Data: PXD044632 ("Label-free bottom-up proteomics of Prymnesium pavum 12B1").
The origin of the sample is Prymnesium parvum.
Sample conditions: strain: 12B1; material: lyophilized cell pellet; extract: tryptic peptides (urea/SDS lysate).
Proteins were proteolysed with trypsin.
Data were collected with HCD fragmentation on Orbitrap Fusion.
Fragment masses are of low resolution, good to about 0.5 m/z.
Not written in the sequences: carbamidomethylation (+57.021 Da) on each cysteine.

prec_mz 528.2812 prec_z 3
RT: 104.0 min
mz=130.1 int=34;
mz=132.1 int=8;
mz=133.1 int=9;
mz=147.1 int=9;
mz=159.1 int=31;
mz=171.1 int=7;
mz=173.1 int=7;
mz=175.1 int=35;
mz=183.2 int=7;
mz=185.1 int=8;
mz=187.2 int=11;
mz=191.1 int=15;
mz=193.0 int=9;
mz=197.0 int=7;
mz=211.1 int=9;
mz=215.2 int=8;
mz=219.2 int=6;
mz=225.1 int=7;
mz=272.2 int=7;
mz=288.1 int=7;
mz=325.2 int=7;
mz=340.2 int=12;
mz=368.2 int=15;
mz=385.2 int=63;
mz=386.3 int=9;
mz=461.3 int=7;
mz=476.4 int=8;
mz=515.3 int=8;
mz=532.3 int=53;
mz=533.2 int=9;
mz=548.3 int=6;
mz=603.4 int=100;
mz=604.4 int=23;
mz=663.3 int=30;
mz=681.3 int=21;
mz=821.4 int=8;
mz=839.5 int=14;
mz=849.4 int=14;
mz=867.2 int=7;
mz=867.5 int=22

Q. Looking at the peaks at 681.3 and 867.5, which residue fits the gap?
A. The spacing comes out at 186.2. That corresponds to tryptophan (W), residue mass 186.1.

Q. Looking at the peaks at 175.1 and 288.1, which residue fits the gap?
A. Here the gap is 113.0, a match for leucine or isoleucine (L/I) with its residue mass of 113.1.

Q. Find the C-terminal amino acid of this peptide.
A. Arginine, R.

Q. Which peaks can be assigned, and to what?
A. 175.1 = y1; 288.1 = y2; 385.2 = y3; 532.3 = y4; 603.4 = y5; 681.3 = b6; 867.5 = b7; 368.2 = y3-NH3; 515.3 = y4-NH3; 225.1 = b2-H2O; 325.2 = b3-NH3; 461.3 = b4-H2O; 548.3 = b5-H2O; 849.4 = b7-H2O; 215.2 = a2; 159.1 = immonium W; 386.3 = y3 13C; 533.2 = y4 13C; 604.4 = y5 13C

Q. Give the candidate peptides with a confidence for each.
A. ELVHSDWLAFPLR
Match confidence: 0.99
Other candidates: none close

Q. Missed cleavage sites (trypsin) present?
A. No site was missed.

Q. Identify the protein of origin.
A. RmlD-like substrate binding domain-containing protein (AB1Y20_014353, A0AB34IG50), residues 610 to 622.